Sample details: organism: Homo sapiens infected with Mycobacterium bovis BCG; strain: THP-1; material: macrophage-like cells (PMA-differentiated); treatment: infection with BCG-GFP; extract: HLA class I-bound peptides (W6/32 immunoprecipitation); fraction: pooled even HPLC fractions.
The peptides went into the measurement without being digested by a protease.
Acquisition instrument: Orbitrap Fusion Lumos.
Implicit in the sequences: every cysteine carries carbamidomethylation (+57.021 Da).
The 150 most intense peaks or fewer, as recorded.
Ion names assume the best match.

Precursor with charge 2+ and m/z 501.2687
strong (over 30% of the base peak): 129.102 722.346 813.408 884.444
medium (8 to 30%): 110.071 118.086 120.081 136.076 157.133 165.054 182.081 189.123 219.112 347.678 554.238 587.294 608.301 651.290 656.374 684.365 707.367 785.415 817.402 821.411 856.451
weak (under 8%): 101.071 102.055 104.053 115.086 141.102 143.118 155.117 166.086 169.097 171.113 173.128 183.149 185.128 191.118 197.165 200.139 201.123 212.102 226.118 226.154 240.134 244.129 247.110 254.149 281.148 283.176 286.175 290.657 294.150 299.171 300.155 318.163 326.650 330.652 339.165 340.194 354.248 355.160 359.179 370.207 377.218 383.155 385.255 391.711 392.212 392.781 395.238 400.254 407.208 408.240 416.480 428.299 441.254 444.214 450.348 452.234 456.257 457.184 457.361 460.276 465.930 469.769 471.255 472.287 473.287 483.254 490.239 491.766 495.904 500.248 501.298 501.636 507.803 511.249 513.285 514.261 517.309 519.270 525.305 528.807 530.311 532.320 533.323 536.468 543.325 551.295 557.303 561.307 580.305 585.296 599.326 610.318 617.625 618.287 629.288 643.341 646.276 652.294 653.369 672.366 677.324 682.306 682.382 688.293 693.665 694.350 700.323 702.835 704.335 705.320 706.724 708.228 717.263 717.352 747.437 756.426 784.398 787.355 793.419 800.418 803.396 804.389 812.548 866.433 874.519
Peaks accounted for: 102.055 immonium E | 118.086 y(1) | 157.133 a(2) | 171.113 y(2)-H2O | 185.128 b(2) | 189.123 y(2) | 300.155 b(3) | 318.163 y(3) | 407.208 b(7)^2 | 456.257 b(4) | 500.248 int. DREV | 514.261 int. IDRE | 557.303 a(5) | 585.296 b(5) | 656.374 a(6) | 684.365 b(6) | 785.415 a(7) | 813.408 b(7) | 817.402 y(7) | 856.451 a(8) | 866.433 b(8)-H2O | 884.444 b(8)
Best match: AIDREVEAV
Match confidence: confident
Other candidates: none in contention
Molecular formula: C42H72N12O16; Error: +3.9 ppm; Cleavages seen: 7 of 8; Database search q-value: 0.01; Protein: Nardilysin (NRDC, O43847); Location: 303-311; Precursor neutral mass: 1000.523 Da